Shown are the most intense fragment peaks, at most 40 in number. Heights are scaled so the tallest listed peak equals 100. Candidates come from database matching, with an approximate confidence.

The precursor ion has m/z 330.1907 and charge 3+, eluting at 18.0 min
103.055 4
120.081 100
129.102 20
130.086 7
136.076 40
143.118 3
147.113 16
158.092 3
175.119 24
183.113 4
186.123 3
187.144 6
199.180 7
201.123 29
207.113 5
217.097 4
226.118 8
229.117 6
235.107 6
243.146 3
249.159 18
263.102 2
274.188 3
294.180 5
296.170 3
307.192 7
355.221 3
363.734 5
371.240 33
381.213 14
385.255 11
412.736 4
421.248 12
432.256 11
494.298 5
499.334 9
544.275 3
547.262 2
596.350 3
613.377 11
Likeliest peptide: FDLNKPVR
Confidence in the match: very strong, 99%
PTMs: none
Chemical formula: C45H73N13O12
Calculated mass: 987.5502 Da
Explained intensity: 57%
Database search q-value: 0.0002
From protein: Rabankyrin-5 (ANKFY1, Q9P2R3)
Residues: 1147-1154
Organism: Homo sapiens
Assignments: 120.081 = imm. F, 158.092 = y1-NH3, 175.119 = y1, 186.123 = y3(2+), 201.123 = internal DL-CO, 229.117 = internal DL, 235.107 = a2, 243.146 = internal NK, 263.102 = b2, 274.188 = y2, 307.192 = y5(2+), 355.221 = y6-NH3(2+), 363.734 = y6(2+), 371.240 = y3, 412.736 = y7-NH3(2+), 421.248 = y7(2+), 499.334 = y4, 596.350 = y5-NH3, 613.377 = y5

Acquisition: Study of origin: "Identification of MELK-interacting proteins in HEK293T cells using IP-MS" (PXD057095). Sampled organism(s): Homo sapiens. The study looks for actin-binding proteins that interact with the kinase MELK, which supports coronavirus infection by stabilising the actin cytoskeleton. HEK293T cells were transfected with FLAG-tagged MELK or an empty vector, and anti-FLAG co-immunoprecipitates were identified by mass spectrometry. Experimental condition: strain: HEK293T; material: cell lysate; extract: anti-FLAG immunoprecipitate, 3×FLAG peptide eluate; time: 48 h after transfection. Cleavage enzyme: trypsin. Fragmentation by HCD; spectra measured on Q Exactive HF.